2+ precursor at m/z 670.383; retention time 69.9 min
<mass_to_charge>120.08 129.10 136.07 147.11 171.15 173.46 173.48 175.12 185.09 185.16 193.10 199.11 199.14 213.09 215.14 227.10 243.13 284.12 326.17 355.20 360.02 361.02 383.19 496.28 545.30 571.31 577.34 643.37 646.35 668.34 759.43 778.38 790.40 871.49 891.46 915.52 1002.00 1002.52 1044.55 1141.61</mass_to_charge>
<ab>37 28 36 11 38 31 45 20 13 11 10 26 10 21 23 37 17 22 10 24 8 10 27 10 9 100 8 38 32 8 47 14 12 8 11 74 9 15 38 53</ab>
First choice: VVPEGVLTQLER
Certainty: 0.99
Elemental formula: C59H102N16O19
Share of listed intensity explained: 59%
Cleavages seen: 7 of 11
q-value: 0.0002
Measured neutral mass: 1338.751 Da
Stretches of unproven order: G5-V6, Q9-E11
Assignments: y10++ (571.31) | y8 (915.52) | y10 (1141.61) | y6 (759.43) | y9 (1044.55) | a2 (171.15) | internal PE (227.10) | y5 (646.35) | internal VPEG (383.19) | internal PE-CO (199.11) | internal LT (215.14) | internal PEG (284.12) | y1 (175.12) | internal LE (243.13) | internal VPE (326.17) | b2 (199.14) | internal PEGVL (496.28) | y4 (545.30)

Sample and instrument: This sample is of Labeo rohita origin. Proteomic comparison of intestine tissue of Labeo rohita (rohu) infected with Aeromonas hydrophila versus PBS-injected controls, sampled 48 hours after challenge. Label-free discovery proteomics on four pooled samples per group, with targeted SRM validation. Experimental condition: material: intestine tissue; treatment: vehicle (PBS injection); time: 48 hours post infection. Enzyme used for proteolysis: trypsin. MS/MS on Orbitrap Fusion, fragmentation by HCD.